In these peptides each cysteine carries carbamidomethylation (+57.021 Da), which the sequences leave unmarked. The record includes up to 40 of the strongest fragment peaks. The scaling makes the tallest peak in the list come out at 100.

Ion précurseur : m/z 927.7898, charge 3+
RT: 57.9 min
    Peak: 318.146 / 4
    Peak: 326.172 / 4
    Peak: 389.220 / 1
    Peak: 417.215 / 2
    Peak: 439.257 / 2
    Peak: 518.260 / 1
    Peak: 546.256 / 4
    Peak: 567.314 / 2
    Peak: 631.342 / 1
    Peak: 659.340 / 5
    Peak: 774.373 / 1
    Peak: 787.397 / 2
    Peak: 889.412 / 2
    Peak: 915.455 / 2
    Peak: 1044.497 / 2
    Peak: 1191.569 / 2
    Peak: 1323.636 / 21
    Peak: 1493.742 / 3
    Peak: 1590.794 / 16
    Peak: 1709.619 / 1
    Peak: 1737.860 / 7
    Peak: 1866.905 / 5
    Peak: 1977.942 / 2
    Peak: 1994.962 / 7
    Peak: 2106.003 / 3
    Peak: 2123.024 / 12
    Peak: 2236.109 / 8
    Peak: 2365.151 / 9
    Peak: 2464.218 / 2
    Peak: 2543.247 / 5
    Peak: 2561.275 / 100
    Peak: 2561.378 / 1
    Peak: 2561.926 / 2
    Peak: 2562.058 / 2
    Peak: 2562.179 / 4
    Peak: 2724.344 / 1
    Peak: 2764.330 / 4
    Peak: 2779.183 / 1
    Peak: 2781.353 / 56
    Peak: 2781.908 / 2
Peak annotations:
ion	m/z
y6	659.34
y7	787.40
b19	1994.96
b20	2123.02
b19-NH3	1977.94
b20-NH3	2106.00
precursor	2781.35
Call: RGTEAEGSTLHELASRVAEQAGLENR
How sure: speculative, 35%
Next best: none found

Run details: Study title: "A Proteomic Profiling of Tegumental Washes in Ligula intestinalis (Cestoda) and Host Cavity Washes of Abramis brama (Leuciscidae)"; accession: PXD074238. Sample details: extract: PBS wash with protease inhibitors. Digestion of the proteins employed trypsin. Measurements were performed with timsTOF Pro as the instrument.